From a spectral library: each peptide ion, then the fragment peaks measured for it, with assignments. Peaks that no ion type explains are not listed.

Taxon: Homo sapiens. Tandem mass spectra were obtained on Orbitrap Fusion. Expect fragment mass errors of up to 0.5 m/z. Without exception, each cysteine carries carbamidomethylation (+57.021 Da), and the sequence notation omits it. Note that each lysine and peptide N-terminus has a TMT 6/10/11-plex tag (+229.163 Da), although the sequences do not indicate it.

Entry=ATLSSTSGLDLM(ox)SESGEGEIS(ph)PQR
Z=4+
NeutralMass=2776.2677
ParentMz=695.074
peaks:
175.0:28 y1+
400.2:96 y3+
401.3:26 y3+ iso1
402.2:51 b2+
469.1:60 y4-H3PO4+
497.2:26 b3-H2O+
515.3:58 b3+
567.2:42 y4+
584.3:36 b4-H2O+
602.3:100 b4+
671.3:59 b5-H2O+
672.4:24 b5-H2O+ iso1
680.4:38 y5+
689.4:58 b5+
768.3:77 y7-H3PO4+
866.3:29 y7+
934.4:55 b8+
954.3:36 y9-H3PO4+
1041.4:55 y10-H3PO4+
1047.4:31 b9+
1139.3:40 y10+
1162.5:30 b10+
1275.6:25 b11+
Confidence: 99%

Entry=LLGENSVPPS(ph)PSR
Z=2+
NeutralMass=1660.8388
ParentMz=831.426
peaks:
343.2:9 b1+
359.1:14 y3+
428.2:9 y4-H3PO4+
456.3:6 b2+
525.2:6 y5-H3PO4+
605.2:5 y5-H2O+
622.2:42 y6-H3PO4+
623.3:6 y6-H3PO4+ iso1
642.2:10 b4+
702.3:7 y6-H2O+
720.2:48 y6+
756.4:7 b5+
822.4:42 prec-H2O++
843.4:15 b6+
914.5:11 a7+
922.5:8 y9-H3PO4+
924.4:20 b7-H2O+
942.4:100 b7+
943.4:9 b7+ iso1
1108.4:15 y11-H3PO4+
1205.6:19 b10-H3PO4+
1221.5:10 y12-H3PO4+
Confidence: 98%